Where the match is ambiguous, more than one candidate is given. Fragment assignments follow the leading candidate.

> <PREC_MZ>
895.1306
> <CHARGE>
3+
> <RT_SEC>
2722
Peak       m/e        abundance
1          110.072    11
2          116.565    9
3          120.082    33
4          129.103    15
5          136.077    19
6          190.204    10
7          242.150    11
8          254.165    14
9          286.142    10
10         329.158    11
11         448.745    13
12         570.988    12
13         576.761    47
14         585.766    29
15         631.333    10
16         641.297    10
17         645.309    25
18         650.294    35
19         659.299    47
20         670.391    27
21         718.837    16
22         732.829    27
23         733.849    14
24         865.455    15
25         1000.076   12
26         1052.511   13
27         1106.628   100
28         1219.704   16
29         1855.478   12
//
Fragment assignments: y6 = 670.391; y8²⁺ = 448.745; y10 = 1106.628; y11 = 1219.704; y15²⁺ = 865.455; b2 = 254.165; b10²⁺ = 585.766; b11²⁺ = 659.299; b12²⁺ = 732.829; b10-H2O²⁺ = 576.761; b11-H2O²⁺ = 650.294; int(ADV) = 286.142; Imm-H = 110.072; Imm-F = 120.082; Imm-Y = 136.077
Suggested sequence: RPN[Deamidated]GYHDIDTFFLPLPEPADVLR 0.75
Precursor neutral mass: 2682.370 Da

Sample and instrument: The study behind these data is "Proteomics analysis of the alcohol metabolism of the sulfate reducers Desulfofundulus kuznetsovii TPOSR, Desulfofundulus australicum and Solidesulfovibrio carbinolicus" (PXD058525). Experimental condition: material: cells; genotype: wild type; treatment: electron donor: methanol; dose: 20 mM; medium: sulfate basal medium with cobalt and vitamin B12; time: mid-exponential phase. Proteolytic enzyme: trypsin. The measurements used Orbitrap Exploris 480 as the mass spectrometer and HCD for fragmentation.